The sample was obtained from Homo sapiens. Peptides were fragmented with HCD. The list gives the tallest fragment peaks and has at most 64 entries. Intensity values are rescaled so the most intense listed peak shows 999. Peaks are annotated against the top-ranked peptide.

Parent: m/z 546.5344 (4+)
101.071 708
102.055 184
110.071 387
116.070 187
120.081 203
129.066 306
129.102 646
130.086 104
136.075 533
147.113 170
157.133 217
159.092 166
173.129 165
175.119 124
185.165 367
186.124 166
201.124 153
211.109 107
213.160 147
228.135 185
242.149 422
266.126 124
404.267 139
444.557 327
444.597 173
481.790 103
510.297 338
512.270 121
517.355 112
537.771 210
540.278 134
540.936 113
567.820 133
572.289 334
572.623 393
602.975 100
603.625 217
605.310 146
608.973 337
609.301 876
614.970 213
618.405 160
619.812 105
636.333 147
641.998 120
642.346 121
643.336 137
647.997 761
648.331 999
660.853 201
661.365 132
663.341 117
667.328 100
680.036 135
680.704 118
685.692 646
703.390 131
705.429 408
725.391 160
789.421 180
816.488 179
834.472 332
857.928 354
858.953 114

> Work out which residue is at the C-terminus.
Lysine, i.e. K.

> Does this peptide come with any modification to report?
No modifications to list.

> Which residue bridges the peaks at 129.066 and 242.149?
A residue mass of 113.084, that of leucine or isoleucine (L/I), matches the observed gap of 113.083.

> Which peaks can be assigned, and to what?
101.071 a2
102.055 imm(E)
110.071 imm(H)
129.066 b2
129.102 y1-H2O
130.086 y1-NH3
147.113 y1
159.092 imm(W)
185.165 LV-CO internal
186.124 GK internal
213.160 LV internal
228.135 VQ internal
242.149 b3
266.126 QH internal
404.267 y3
481.790 y8++
510.297 y9++
517.355 y4
567.820 y10++
572.289 y14+++
572.623 y14+++ isotope
614.970 y15+++
618.405 y5
647.997 y16+++
648.331 y16+++ isotope
660.853 y11++
685.692 y17+++
705.429 y6
834.472 y7
857.928 y14++

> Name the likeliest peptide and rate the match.
GALVQHQEWDGKESTITRK (prob. 0.99)

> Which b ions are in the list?
b2 and b3.